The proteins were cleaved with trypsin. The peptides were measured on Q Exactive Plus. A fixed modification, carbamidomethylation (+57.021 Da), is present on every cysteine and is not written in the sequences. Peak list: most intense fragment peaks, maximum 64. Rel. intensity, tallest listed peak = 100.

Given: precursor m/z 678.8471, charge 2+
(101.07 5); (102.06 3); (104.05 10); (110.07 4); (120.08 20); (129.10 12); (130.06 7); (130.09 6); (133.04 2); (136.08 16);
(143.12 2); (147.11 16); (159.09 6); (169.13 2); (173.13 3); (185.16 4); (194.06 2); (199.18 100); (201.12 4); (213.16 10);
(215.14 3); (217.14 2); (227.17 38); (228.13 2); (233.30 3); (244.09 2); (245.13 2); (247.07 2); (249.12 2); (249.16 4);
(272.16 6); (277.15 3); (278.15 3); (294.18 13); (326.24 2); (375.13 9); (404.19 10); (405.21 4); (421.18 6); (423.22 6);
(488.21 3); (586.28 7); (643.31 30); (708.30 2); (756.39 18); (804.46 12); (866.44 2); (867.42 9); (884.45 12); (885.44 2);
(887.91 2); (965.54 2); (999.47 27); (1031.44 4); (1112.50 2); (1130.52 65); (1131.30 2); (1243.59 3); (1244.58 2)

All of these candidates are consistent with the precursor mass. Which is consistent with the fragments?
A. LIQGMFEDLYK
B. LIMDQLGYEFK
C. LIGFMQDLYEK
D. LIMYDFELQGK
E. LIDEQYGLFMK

LIMDQLGYEFK (B).

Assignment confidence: 99%
Peak annotations: 101.07 = immonium Q, 102.06 = immonium E, 104.05 = immonium M, 120.08 = immonium F, 129.10 = y1-H2O, 130.09 = y1-NH3, 136.08 = immonium Y, 147.11 = y1, 199.18 = a2, 217.14 = int(IM-CO), 227.17 = b2, 244.09 = int(DQ), 245.13 = int(IM), 247.07 = int(MD), 277.15 = y2-NH3, 294.18 = y2, 375.13 = int(MDQ), 405.21 = y3-H2O, 423.22 = y3, 488.21 = int(IMDQ), 586.28 = y4, 643.31 = y5, 756.39 = y6, 866.44 = y7-H2O, 867.42 = y7-NH3, 884.45 = y7, 999.47 = y8, 1112.50 = y9-H2O, 1130.52 = y9, 1243.59 = y10